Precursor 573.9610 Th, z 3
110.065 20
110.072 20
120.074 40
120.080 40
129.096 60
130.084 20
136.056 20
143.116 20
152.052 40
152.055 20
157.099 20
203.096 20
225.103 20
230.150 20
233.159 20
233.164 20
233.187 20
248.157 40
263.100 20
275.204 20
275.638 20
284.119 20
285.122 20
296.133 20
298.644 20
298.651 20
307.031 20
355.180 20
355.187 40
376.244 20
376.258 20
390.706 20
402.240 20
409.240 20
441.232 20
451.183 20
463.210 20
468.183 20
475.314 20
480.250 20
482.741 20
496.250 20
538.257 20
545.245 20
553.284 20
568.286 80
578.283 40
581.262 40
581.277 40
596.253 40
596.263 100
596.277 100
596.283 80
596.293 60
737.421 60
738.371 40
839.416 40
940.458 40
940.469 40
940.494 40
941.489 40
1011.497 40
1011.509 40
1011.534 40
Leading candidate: KGDASHLATTEFDVTK
Certainty: very likely
Mods: none | Calculated mass: 1718.8475 Da | Mass error: +7.9 ppm | Share of listed intensity explained: 30% | Bonds covered: 6 of 15 | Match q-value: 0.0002
Peak assignments:
  248.157 y2+
  738.371 y6+
  839.416 y7+
  940.458 y8+
  1011.497 y9+
  596.277 b6+
  298.644 b6++
  355.187 b7++
  390.706 b8++
  441.232 b9++
  130.084 y1-NH3+
  230.150 y2-H2O+
  284.119 b3-NH3+
  482.741 b10-H2O++
  568.286 precursor-NH3+++
  110.072 immonium H
  120.080 immonium F

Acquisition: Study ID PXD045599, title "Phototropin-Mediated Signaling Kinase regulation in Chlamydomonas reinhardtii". The sample originates from Chlamydomonas reinhardtii. Phosphoproteomics of Chlamydomonas reinhardtii wild type and phototropin mutant cells to find kinases in the phototropin signaling pathway. Cells were dark acclimated and then exposed to blue light. Digestion protease: trypsin. MS instrument: TripleTOF 5600.